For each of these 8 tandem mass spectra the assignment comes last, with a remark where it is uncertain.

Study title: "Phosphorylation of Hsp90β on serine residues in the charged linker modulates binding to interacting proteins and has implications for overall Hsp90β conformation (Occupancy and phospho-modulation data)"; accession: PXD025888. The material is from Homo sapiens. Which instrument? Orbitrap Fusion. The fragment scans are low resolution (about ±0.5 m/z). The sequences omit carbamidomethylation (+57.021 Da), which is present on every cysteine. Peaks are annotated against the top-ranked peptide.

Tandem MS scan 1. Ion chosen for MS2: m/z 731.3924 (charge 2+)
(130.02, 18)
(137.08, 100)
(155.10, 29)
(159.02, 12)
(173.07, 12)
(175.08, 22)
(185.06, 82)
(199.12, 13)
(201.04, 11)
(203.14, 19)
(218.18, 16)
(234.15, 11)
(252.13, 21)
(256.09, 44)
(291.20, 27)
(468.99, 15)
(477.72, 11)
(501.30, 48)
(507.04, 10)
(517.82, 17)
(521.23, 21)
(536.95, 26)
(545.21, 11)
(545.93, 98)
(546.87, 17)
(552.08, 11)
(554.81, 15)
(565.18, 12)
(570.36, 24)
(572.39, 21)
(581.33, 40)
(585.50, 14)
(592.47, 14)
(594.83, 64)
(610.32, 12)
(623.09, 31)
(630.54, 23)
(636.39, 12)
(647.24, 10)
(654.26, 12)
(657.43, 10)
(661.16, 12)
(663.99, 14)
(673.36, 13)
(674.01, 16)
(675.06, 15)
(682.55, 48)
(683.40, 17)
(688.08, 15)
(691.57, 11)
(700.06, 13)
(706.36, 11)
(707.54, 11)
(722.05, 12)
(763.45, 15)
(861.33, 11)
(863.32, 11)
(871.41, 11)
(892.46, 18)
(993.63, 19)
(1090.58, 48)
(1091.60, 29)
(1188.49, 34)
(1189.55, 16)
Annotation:
* 137.08 = y1-18
* 545.93 = y10-98^2
* 185.06 = b2-18
* 594.83 = y10^2
* 682.55 = p-98^2
* 1090.58 = y10-98
* 501.30 = y4
* 256.09 = b3-18
* 581.33 = y11-98^2
* 1188.49 = y10
* 1091.60 = y9
* 155.10 = y1
* 291.20 = y2
* 570.36 = y5-98
* 630.54 = y11^2
* 175.08 = a2
* 203.14 = b2
* 993.63 = y9-98
* 892.46 = y8-98
* 1189.55 = y10 M+1
* 763.45 = y7-98
* 861.33 = y7
* 863.32 = b9-98
Top hit: TTAPTEGK[+8.0142]S[+79.9663]PLK[+8.0142]K[+8.0142]
Estimated confidence: near certain
Elemental formula: C41[13C]18H105N10[15N]6O23P
Precursor mass error: +0.0 ppm
Intensity explained: 60%
Protein match: RNA-binding protein 15 (RBM15, Q96T37)
Residues: 733-745
Residues whose order the peaks leave open: T5-E6, G7-S9, P10-L11

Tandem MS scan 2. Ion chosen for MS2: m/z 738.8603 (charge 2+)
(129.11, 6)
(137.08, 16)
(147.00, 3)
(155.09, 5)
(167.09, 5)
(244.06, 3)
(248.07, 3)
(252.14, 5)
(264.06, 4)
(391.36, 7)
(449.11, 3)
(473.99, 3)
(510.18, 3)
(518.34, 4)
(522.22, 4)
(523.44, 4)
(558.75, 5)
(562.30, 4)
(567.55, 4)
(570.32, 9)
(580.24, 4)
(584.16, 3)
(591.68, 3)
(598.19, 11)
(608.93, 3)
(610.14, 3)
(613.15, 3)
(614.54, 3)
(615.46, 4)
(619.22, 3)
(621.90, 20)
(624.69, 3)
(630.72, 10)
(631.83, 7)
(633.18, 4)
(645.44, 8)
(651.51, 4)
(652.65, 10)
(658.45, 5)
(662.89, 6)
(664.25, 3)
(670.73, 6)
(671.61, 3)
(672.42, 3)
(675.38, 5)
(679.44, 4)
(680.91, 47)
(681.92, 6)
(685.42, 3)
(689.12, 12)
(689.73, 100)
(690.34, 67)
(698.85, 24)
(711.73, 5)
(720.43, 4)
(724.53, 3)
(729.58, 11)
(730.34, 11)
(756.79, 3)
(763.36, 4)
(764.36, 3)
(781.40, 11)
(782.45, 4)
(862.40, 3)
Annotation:
* 689.73 = p-98^2
* 137.08 = y1-18
* 781.40 = b8-98
* 729.58 = p-18^2
* 598.19 = y6 or b6-17
* 155.09 = y1
* 264.06 = b2
* 615.46 = b6
* 782.45 = b8-98 M+1
* 449.11 = b5
Top hit: R[+10.0083]PAGGR[+10.0083]PS[+79.9663]PSAMGK[+8.0142]
Estimated confidence: very likely
Next best: R[+10.0083]PAGGR[+10.0083]PSPS[+79.9663]AMGK[+8.0142], long shot
The site of the modification is ambiguous.
Elemental formula: C38[13C]18H98N11[15N]10O20PS
Precursor mass error: -0.2 ppm
Intensity explained: 30%
Protein match: La-related protein 4B (LARP4B, Q92615)
Residues: 711-724
Residues whose order the peaks leave open: R1-P2, A3-G5, P7-G13

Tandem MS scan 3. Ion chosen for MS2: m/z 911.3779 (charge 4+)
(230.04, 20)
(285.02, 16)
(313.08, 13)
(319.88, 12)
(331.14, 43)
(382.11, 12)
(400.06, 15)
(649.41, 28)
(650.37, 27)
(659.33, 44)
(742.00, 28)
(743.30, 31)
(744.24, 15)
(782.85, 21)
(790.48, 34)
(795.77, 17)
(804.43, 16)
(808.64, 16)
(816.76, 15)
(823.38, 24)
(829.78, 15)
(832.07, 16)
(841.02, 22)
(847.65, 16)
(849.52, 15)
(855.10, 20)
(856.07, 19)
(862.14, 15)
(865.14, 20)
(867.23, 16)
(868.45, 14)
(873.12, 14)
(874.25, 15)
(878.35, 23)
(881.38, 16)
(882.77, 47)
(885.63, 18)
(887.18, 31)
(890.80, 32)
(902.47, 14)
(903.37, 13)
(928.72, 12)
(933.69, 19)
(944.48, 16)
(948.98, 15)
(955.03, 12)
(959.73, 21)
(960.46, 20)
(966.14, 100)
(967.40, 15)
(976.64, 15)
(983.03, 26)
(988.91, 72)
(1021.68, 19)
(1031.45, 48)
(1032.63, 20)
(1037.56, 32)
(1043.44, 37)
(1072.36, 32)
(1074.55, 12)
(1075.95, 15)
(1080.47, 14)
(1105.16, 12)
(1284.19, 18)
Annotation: no ion series assigned
Top hit: unknown

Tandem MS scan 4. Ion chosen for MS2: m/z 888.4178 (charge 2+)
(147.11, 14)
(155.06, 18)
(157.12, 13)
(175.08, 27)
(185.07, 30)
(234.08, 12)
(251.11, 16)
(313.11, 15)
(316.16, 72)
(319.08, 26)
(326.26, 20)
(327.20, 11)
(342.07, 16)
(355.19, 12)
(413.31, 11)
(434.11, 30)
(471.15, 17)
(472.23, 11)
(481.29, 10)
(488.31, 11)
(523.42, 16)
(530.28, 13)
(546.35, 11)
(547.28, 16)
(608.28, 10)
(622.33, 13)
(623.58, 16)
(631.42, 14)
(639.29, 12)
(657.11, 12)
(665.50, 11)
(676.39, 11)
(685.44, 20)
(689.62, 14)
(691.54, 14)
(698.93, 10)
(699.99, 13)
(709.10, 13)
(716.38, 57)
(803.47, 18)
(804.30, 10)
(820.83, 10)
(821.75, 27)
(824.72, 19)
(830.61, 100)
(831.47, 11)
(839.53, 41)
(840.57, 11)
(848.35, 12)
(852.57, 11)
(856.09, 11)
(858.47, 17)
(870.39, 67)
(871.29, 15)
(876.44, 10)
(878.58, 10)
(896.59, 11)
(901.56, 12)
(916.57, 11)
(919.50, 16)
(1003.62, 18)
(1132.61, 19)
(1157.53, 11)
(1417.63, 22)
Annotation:
* 839.53 = p-98^2
* 175.08 = b2
* 1132.61 = y10
* 155.06 = y1
* 803.47 = y7
* 1003.62 = y9
* 523.42 = y5
* 313.11 = y3
* 147.11 = a2
* 709.10 = y13-98^2
* 157.12 = b2-18
* 234.08 = a3
* 916.57 = y8
* 665.50 = y12-98^2
* 546.35 = b6-98
* 804.30 = y7 M+1
Top hit: SSSSS[+79.9663]QESLNR[+10.0083]PLSAK[+8.0142]
Estimated confidence: toss-up
Next best: SSS[+79.9663]SSQESLNR[+10.0083]PLSAK[+8.0142], long shot; SSSS[+79.9663]SQESLNR[+10.0083]PLSAK[+8.0142], long shot
The site of the modification is ambiguous.
Protein match: CLIP-associating protein 1 (CLASP1, Q7Z460)
Residues: 555-570

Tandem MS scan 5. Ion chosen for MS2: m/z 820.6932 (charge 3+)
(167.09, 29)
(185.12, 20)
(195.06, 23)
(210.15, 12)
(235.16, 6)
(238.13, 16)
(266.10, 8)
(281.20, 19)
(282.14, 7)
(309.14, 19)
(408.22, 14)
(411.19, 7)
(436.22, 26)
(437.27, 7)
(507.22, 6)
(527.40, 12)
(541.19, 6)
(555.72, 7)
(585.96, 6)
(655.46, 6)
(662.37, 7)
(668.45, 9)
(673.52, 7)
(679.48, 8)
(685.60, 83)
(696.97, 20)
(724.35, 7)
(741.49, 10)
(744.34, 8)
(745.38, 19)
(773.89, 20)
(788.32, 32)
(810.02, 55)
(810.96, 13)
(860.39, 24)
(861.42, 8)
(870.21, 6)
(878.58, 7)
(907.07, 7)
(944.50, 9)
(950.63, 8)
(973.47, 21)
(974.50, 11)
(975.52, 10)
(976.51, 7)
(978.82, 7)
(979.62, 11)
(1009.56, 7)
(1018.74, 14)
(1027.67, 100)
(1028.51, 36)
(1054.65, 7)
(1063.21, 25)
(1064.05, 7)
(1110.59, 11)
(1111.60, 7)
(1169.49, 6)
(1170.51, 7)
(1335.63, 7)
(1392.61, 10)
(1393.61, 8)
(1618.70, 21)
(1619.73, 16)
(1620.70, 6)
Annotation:
* 1027.67 = y20^2
* 685.60 = y20^3
* 810.02 = y15^2
* 788.32 = p-98^3
* 167.09 = y1-18
* 1063.21 = y21^2
* 860.39 = y7
* 973.47 = y8
* 1618.70 = y15
* 696.97 = y13^2
* 185.12 = y1
* 745.38 = y6
* 309.14 = b4-98
* 281.20 = b6^2
* 1619.73 = y15 M+1
* 238.13 = b3-98
* 1110.59 = y9
* 974.50 = y8 M+1
* 1392.61 = y13
* 741.49 = y22^3
* 668.45 = y12^2
* 950.63 = y18^2
* 1393.61 = y13 M+1
* 861.42 = y7 M+1
* 555.72 = y9^2
* 1335.63 = y12
* 978.82 = y19^2
* 878.58 = y16^2
* 907.07 = y17^2
* 585.96 = y16^3
Top hit: AS[+79.9663]PAPGSGHPEGPGAHLDMNSLDR[+10.0083]
Estimated confidence: near certain
Elemental formula: C92[13C]6H153N28[15N]4O38PS
Precursor mass error: +0.5 ppm
Intensity explained: 64%
Protein match: Mitochondrial import receptor subunit TOM70 (TOMM70, O94826)
Residues: 90-113
Residues whose order the peaks leave open: A1-S2, P10-E11, P13-A15, M19-D23

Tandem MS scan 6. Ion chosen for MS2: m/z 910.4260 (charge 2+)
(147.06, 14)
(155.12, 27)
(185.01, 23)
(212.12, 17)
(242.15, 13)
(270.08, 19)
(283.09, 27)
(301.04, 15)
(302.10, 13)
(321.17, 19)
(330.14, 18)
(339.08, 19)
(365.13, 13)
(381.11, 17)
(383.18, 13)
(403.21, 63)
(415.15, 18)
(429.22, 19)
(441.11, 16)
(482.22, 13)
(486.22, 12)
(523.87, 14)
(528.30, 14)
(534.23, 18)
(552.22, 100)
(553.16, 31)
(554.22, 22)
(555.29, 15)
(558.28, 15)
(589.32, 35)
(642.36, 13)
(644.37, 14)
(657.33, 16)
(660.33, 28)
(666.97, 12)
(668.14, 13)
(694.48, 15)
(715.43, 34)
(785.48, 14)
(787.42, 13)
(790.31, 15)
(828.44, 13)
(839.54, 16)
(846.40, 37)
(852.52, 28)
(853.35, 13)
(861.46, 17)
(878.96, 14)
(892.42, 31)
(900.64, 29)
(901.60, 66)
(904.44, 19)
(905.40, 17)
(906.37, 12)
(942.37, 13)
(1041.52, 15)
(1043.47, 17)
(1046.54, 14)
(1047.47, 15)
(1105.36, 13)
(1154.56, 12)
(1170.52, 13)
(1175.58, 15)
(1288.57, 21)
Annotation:
* 552.22 = y6
* 901.60 = p-18^2
* 715.43 = y7
* 553.16 = y6 M+1
* 155.12 = y1
* 283.09 = y3
* 534.23 = y6-18
* 1043.47 = y10
* 212.12 = y2
* 861.46 = p-98^2
* 381.11 = y4-17
* 1105.36 = b10
* 828.44 = y8
* 942.37 = y9
* 1170.52 = b11-98
Top hit: K[+8.0142]TS[+79.9663]ASDVTNIYPGDAGK[+8.0142]
Estimated confidence: toss-up
Next best: K[+8.0142]T[+79.9663]SASDVTNIYPGDAGK[+8.0142], long shot; K[+8.0142]TSAS[+79.9663]DVTNIYPGDAGK[+8.0142], long shot
The site of the modification is ambiguous.
Protein match: Rab3 GTPase-activating protein catalytic subunit (RAB3GAP1, Q15042)
Residues: 535-551

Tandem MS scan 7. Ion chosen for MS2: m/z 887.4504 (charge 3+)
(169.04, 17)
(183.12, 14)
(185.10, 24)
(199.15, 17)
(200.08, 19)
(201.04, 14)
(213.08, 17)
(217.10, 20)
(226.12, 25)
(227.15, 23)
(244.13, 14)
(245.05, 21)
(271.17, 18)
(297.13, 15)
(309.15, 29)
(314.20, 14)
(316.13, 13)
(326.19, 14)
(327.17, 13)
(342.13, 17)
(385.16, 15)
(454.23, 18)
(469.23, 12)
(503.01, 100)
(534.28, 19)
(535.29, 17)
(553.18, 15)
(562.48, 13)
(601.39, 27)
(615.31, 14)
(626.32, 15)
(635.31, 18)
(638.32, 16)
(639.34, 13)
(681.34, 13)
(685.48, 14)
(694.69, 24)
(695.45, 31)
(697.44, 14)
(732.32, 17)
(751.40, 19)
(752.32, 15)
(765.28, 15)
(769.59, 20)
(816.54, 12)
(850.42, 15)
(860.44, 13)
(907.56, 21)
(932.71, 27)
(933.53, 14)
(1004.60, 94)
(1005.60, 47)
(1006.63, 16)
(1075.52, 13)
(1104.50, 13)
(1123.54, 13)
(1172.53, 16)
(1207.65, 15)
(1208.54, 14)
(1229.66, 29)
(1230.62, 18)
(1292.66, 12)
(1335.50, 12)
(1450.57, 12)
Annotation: no ion series assigned
Top hit: unidentified

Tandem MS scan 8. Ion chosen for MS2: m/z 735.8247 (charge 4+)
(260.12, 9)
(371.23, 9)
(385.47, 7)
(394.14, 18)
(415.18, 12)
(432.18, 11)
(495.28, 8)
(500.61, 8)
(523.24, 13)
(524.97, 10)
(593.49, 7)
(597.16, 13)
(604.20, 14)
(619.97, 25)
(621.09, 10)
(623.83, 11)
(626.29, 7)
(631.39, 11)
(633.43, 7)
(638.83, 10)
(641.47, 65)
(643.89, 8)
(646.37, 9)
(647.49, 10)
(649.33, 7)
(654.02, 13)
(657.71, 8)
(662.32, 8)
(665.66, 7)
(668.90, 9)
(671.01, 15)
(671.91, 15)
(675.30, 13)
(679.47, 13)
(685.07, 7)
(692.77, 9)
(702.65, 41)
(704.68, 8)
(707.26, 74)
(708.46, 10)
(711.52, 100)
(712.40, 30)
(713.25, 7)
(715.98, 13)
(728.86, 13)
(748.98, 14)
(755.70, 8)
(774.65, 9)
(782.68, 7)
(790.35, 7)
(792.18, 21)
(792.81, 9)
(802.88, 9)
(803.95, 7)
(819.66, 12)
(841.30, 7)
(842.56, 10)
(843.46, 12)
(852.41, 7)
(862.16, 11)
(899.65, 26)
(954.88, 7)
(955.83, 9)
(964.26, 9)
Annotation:
* 711.52 = p-98^4
* 899.65 = y16-98^2 or b23-98^3
* 394.14 = b6^2
* 523.24 = b8^2
* 415.18 = b3
* 802.88 = b14^2
* 260.12 = y2
* 668.90 = y10^2
* 371.23 = y3-18
* 774.65 = y6
* 954.88 = b16^2
Top hit: REEKEDEENTSAADHS[+79.9663]EEEKKELK
Estimated confidence: very likely
Next best: REEKEDEENTS[+79.9663]AADHSEEEKKELK, long shot
The site of the modification is ambiguous.
Elemental formula: C115H187N34O54P
Precursor mass error: +0.9 ppm
Intensity explained: 24%
Protein match: Transcription factor E2-alpha (TCF3, P15923)
Residues: 499-522
Residues whose order the peaks leave open: R1-E3, K4-D6, N9-D14, H15-S16, E19-E22, L23-K24